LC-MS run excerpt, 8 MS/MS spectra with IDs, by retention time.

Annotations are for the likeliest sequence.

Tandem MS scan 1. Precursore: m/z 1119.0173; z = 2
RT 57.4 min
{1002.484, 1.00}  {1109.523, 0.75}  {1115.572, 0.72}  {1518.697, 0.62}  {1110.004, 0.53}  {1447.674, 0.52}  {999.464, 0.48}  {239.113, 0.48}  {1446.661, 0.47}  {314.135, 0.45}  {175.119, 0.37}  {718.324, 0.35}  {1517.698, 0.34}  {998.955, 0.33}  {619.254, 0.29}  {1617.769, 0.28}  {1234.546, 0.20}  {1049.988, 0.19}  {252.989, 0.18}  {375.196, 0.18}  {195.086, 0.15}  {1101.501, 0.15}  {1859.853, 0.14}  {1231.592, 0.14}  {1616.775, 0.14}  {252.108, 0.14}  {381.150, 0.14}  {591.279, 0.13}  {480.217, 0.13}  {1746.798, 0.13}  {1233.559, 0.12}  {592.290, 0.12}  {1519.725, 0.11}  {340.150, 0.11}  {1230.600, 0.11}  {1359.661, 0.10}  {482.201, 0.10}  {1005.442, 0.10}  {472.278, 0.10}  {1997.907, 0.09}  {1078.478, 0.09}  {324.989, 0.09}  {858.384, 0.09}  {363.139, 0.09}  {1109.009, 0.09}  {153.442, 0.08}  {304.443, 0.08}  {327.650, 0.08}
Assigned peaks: 175.119 (y1+), 375.196 (y3+), 591.279 (y5+), 1002.484 (y9+), 1115.572 (y10+), 1230.600 (y11+), 1359.661 (y12+), 1446.661 (y13+), 1517.698 (y14+), 1616.775 (y15+), 1859.853 (y17+), 998.955 (y18++), 239.113 (b2+), 619.254 (b5+), 718.324 (b6+), 1005.442 (b9+), 1233.559 (b11+), 858.384 (b8-H2O+), 1109.009 (p-H2O++), 1109.523 (p-NH3++), 252.108 (int HN), 363.139 (int HNE-H2O), 381.150 (int HNE), 480.217 (int HNEV), 482.201 (int THNE), 999.464 (y18++ 13C), 1447.674 (y13+ 13C), 1518.697 (y14+ 13C), 1617.769 (y15+ 13C)
Peptide candidates:
1. HTHNEVASEDIPNSLSEAER via the M+2 peak | 0.99
Elemental formula: C91H143N29O37
Backbone bonds with an ion: 12 of 19

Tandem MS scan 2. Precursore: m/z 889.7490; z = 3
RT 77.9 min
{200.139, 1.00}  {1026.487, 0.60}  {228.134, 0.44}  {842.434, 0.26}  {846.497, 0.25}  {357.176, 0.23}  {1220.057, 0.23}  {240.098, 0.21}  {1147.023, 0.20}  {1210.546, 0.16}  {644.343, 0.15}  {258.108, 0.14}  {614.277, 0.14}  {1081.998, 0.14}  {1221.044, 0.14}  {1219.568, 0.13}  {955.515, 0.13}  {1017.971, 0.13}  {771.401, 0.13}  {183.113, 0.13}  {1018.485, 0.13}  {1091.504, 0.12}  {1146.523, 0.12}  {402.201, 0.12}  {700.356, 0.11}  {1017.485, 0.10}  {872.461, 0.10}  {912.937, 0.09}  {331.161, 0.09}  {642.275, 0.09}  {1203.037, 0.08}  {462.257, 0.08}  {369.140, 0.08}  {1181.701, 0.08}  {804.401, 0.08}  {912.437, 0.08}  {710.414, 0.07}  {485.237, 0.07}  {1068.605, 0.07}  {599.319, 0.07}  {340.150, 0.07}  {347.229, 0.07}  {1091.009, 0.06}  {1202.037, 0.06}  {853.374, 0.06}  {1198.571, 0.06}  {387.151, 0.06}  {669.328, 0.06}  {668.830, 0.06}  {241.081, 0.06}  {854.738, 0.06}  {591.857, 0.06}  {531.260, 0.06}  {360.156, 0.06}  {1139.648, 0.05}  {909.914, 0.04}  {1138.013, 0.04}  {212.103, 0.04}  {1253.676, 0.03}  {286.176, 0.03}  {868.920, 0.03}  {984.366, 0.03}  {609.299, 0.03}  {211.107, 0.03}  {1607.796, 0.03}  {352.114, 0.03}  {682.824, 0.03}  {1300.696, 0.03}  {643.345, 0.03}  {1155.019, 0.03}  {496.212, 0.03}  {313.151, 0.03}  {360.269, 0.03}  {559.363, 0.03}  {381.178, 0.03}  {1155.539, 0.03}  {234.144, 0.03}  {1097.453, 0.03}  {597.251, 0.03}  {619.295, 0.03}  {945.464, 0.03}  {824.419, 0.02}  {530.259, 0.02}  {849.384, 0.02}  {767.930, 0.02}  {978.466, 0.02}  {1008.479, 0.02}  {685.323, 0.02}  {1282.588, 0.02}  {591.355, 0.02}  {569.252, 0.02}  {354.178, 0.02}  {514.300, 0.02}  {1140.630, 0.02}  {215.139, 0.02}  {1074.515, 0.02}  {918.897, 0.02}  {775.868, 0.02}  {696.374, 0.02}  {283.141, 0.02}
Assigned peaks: 234.144 (y2+), 347.229 (y3+), 462.257 (y4+), 599.319 (y5+), 700.356 (y6+), 872.461 (y8+), 1026.487 (y19++), 1091.009 (y20++), 1155.019 (y21++), 1219.568 (y22++), 228.134 (b2+), 357.176 (b3+), 485.237 (b4+), 614.277 (b5+), 1017.485 (y19-H2O++), 1017.971 (y19-NH3++), 1081.998 (y20-H2O++), 1146.523 (y21-NH3++), 1210.546 (y22-H2O++), 211.107 (b2-NH3+), 340.150 (b3-NH3+), 597.251 (b5-NH3+), 200.139 (a2+), 240.098 (int EQ-H2O), 258.108 (int EQ), 286.176 (int IAT), 369.140 (int EQE-H2O), 387.151 (int EQE), 1091.504 (y20++ 13C), 1147.023 (y21-NH3++ 13C)
Peptide candidates:
1. NIEQEPM(+15.99)SEGSYN(+0.98)ALIATTHDLSK via the M+2 peak | 0.90
Elemental formula: C112H177N29O44S
Backbone bonds with an ion: 10 of 23

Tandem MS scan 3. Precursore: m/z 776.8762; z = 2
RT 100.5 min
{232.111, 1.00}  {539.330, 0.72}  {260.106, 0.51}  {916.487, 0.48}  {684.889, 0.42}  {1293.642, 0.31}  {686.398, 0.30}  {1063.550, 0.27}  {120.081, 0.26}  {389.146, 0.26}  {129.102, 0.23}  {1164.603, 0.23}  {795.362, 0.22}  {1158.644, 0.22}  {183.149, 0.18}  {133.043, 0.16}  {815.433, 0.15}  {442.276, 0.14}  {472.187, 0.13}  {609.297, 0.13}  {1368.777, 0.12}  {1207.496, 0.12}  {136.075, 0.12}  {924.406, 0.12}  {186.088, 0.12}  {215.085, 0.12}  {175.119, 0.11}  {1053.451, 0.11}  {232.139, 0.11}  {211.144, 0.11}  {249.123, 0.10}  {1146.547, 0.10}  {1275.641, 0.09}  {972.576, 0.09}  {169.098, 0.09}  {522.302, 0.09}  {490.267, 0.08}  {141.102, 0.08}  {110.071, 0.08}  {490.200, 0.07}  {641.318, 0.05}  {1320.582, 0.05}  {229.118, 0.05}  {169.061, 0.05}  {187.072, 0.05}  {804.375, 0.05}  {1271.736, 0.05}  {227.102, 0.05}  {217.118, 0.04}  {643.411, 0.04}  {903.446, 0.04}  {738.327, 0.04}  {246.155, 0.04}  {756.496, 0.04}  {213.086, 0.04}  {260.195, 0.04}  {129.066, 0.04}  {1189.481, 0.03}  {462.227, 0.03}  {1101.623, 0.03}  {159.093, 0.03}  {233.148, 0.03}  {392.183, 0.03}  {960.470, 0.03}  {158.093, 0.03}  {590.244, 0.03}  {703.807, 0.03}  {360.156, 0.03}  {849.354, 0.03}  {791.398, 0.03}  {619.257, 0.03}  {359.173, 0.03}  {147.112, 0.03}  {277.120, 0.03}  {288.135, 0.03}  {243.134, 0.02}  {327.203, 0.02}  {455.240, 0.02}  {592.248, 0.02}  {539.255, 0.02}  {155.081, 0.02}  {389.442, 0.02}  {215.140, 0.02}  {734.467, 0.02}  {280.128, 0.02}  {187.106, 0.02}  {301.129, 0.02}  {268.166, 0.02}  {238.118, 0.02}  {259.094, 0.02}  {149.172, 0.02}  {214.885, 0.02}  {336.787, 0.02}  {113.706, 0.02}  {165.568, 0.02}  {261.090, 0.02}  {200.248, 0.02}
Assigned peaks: 175.119 (y1+), 232.139 (y2+), 442.276 (y4+), 539.330 (y5+), 686.398 (y6+), 815.433 (y7+), 916.487 (y8+), 1063.550 (y9+), 1164.603 (y10+), 1293.642 (y11+), 260.106 (b2+), 389.146 (b3+), 490.200 (b4+), 158.093 (y1-NH3+), 522.302 (y5-NH3+), 1275.641 (y11-H2O+), 472.187 (b4-H2O+), 619.257 (b5-H2O+), 133.043 (a1+), 232.111 (a2+), 183.149 (int PL-CO), 211.144 (int PL), 229.118 (int VE), 249.123 (int TF), 268.166 (int PLG), 277.120 (int EF), 120.081 (imm F)
Peptide candidates:
1. C(+57.02)VETFTEFPPLGR | 0.99
Elemental formula: C70H105N17O21S
Backbone bonds with an ion: 10 of 12

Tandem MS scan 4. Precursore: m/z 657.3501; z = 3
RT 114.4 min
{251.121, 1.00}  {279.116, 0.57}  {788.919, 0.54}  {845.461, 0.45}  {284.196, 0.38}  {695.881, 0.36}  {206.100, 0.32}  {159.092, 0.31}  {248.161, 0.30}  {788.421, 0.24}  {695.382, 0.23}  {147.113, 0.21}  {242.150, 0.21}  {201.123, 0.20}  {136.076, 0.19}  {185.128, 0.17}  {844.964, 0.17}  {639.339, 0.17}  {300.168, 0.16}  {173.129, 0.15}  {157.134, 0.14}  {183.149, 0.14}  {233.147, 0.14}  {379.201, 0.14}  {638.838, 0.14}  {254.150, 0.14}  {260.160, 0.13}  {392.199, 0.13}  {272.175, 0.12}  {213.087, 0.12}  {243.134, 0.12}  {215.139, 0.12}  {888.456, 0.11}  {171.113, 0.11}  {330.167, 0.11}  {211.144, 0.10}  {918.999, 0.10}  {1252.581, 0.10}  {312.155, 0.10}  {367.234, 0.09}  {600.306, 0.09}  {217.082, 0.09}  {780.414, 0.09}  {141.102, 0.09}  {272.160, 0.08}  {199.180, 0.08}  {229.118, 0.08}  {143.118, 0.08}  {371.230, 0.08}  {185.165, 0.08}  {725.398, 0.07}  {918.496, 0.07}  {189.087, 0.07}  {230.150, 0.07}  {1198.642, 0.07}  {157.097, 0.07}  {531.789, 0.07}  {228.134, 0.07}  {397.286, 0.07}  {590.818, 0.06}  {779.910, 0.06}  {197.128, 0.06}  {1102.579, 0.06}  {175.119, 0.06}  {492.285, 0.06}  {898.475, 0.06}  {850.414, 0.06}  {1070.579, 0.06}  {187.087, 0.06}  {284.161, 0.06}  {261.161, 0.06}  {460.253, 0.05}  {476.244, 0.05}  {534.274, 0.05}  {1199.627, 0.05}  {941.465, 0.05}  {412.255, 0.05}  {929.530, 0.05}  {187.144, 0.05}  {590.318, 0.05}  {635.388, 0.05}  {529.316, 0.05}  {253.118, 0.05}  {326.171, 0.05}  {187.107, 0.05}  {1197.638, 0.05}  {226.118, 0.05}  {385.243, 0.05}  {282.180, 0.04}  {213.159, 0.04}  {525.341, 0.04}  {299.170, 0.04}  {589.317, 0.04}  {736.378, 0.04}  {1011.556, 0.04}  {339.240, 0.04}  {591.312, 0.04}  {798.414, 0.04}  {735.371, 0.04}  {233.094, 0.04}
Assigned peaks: 147.113 (y1+), 248.161 (y2+), 379.201 (y3+), 492.285 (y4+), 531.789 (y9++), 638.838 (y11++), 695.382 (y12++), 788.421 (y13++), 844.964 (y14++), 918.496 (y15++), 279.116 (b2+), 392.199 (b3+), 230.150 (y2-H2O+), 888.456 (y8-H2O+), 779.910 (y13-NH3++), 251.121 (a2+), 159.092 (imm W), 639.339 (y11++ 13C), 695.881 (y12++ 13C), 780.414 (y13-NH3++ 13C), 788.919 (y13++ 13C), 845.461 (y14++ 13C), 918.999 (y15++ 13C)
Peptide candidates:
1. MFLWLVDRANQTLMTK via the M+3 peak | 0.99
Elemental formula: C89H143N23O23S2
Backbone bonds with an ion: 10 of 15

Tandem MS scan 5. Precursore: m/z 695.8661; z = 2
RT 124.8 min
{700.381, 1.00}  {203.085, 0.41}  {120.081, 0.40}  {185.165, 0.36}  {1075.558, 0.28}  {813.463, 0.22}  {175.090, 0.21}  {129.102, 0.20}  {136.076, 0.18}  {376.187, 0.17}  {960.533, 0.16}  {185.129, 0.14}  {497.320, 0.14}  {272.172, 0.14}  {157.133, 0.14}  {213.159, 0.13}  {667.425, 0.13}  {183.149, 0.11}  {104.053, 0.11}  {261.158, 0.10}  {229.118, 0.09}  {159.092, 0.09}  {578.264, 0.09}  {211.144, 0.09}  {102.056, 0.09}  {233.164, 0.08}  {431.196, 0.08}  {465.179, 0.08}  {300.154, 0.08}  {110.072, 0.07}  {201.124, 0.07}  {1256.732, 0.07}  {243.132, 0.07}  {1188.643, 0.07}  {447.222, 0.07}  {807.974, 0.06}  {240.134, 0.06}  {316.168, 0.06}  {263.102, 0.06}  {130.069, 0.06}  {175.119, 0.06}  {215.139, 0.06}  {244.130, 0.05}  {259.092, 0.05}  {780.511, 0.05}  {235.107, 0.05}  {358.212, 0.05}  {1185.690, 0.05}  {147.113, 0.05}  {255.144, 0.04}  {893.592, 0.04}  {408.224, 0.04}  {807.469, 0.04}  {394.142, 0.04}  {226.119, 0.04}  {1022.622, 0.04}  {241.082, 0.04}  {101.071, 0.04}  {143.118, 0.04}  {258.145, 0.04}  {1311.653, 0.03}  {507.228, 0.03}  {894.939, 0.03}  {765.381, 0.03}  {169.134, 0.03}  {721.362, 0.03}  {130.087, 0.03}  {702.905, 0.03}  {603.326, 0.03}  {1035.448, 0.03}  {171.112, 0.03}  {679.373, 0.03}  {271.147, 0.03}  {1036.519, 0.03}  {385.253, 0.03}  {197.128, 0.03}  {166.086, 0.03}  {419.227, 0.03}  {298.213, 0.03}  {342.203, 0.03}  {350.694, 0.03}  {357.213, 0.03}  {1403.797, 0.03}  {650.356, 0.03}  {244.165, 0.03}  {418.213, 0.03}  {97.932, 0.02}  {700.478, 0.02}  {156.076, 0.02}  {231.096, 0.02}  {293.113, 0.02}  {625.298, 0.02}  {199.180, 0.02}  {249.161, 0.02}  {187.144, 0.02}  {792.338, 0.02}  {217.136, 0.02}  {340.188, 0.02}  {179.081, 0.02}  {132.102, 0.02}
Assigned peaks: 175.119 (y1+), 272.172 (y2+), 385.253 (y3+), 603.326 (y5+), 700.381 (y6+), 350.694 (y6++), 813.463 (y7+), 960.533 (y8+), 1075.558 (y9+), 1188.643 (y10+), 203.085 (b2+), 316.168 (b3+), 431.196 (b4+), 578.264 (b5+), 255.144 (y2-NH3+), 175.090 (a2+), 157.133 (int AI-CO), 183.149 (int LP-CO), 185.129 (int AI), 201.124 (int ID-CO), 211.144 (int LP), 229.118 (int ID), 233.164 (int FL-CO), 235.107 (int DF-CO), 261.158 (int FL), 263.102 (int DF), 300.154 (int AID), 358.212 (int FLP), 376.187 (int IDF), 447.222 (int AIDF), 104.053 (imm M), 120.081 (imm F)
Peptide candidates:
1. MAIDFLPSMLPR | 0.99
Elemental formula: C63H103N15O16S2
Backbone bonds with an ion: 9 of 11

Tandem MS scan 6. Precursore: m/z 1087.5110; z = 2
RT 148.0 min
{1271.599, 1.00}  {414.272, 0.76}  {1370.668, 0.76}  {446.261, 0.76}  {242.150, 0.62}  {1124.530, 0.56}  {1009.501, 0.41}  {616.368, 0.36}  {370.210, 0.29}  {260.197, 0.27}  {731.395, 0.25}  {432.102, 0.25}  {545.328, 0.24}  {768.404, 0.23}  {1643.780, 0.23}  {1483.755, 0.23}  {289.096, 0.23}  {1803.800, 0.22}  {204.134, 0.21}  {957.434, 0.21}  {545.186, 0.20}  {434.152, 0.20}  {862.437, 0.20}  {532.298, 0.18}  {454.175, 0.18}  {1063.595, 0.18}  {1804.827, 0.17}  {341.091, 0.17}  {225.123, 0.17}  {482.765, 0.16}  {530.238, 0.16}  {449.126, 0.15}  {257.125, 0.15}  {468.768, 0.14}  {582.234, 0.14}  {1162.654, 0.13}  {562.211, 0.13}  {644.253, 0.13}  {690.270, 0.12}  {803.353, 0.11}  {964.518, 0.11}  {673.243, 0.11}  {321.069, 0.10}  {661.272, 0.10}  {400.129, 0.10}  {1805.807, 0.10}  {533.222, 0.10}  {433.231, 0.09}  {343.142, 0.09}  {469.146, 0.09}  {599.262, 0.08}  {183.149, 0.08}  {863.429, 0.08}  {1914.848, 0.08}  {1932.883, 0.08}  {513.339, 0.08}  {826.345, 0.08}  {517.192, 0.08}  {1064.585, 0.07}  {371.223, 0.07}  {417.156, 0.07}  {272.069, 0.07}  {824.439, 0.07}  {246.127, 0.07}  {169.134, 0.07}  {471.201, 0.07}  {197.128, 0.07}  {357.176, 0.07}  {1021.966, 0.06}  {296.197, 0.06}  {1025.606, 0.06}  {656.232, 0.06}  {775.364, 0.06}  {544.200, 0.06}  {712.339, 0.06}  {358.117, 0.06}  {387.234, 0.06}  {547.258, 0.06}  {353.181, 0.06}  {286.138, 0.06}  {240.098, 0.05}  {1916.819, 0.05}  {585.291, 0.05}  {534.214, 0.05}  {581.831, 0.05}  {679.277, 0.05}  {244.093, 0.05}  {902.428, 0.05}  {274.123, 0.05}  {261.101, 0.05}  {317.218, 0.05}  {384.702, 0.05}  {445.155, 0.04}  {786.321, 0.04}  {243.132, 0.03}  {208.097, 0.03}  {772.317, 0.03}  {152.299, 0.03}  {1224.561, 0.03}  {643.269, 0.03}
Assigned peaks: 260.197 (y2+), 446.261 (y4+), 545.328 (y5+), 616.368 (y6+), 731.395 (y7+), 862.437 (y8+), 1009.501 (y9+), 1124.530 (y10+), 1271.599 (y11+), 1370.668 (y12+), 1483.755 (y13+), 1643.780 (y14+), 1803.800 (y15+), 242.150 (b2+), 370.210 (b3+), 530.238 (b4+), 690.270 (b5+), 803.353 (b6+), 902.428 (b7+), 1914.848 (y16-NH3+), 957.434 (y16-H2O++), 1021.966 (y17-NH3++), 225.123 (b2-NH3+), 353.181 (b3-NH3+), 673.243 (b5-NH3+), 786.321 (b6-NH3+), 775.364 (a6+), 243.132 (int EL), 246.127 (int C(+57.02)I-CO), 257.125 (int QQ), 261.101 (int QC(+57.02)-CO), 274.123 (int C(+57.02)I), 286.138 (int DAV), 289.096 (int QC(+57.02)), 321.069 (int C(+57.02)C(+57.02)), 357.176 (int AVGE), 417.156 (int QQC(+57.02)), 434.152 (int C(+57.02)C(+57.02)I), 449.126 (int QC(+57.02)C(+57.02)), 533.222 (int C(+57.02)C(+57.02)IV), 562.211 (int QC(+57.02)C(+57.02)I)
Peptide candidates:
1. LQQC(+57.02)C(+57.02)IVFDFMDAVGELK via the M+1 peak | 0.99
Elemental formula: C95H149N23O29S3
Backbone bonds with an ion: 14 of 17

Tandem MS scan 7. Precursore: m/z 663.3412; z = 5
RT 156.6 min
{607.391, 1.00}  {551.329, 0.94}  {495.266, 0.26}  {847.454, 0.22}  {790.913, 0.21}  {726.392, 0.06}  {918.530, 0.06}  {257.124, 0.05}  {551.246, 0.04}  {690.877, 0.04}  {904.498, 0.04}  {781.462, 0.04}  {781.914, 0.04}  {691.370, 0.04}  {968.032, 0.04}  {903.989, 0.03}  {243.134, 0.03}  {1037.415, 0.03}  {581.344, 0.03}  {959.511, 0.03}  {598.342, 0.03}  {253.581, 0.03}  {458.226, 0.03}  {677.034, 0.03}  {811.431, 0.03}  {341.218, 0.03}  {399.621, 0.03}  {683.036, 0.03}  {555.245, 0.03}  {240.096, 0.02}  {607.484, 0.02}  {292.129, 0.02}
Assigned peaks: 581.344 (y5+), 781.462 (y7+), 918.530 (y8+), 690.877 (y12++), 726.392 (y13++), 790.913 (y14++), 847.454 (y15++), 903.989 (y16++), 968.032 (y17++), 959.511 (y26+++), 1037.415 (b10+), 781.914 (y14-H2O++), 341.218 (int LVQ), 904.498 (y16++ 13C)
Peptide candidates:
1. GNYTEQDASALVQQILEAADYLHSLGIVHR via the M+1 peak | 0.90
Elemental formula: C145H227N41O48
Backbone bonds with an ion: 11 of 29

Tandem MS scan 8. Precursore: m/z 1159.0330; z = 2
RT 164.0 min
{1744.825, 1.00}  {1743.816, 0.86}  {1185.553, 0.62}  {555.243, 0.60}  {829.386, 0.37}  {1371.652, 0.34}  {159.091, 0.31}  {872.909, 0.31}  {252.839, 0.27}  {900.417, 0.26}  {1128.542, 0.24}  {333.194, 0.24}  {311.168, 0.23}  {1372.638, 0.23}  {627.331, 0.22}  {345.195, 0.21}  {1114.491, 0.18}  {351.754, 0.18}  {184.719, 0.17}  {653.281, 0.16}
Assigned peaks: 333.194 (y2+), 627.331 (y4+), 829.386 (y6+), 900.417 (y7+), 1128.542 (y9+), 1185.553 (y10+), 1371.652 (y11+), 1743.816 (y15+), 311.168 (b3-H2O+), 555.243 (b5-H2O+), 653.281 (b6-NH3+), 1114.491 (b10-NH3+), 159.091 (imm W), 1744.825 (y15+ 13C)
Peptide candidates:
1. QSIEDPAGFWGEVASDFFWK via the M+1 peak | 0.90
Elemental formula: C110H146N24O32
Backbone bonds with an ion: 8 of 19

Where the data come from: Sample source (organism): Nematostella vectensis. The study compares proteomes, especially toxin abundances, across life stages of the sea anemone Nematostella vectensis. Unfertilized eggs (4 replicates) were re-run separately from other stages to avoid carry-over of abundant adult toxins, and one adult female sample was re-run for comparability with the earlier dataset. Protease: trypsin. The measurements used Q Exactive as the mass spectrometer and HCD for fragmentation.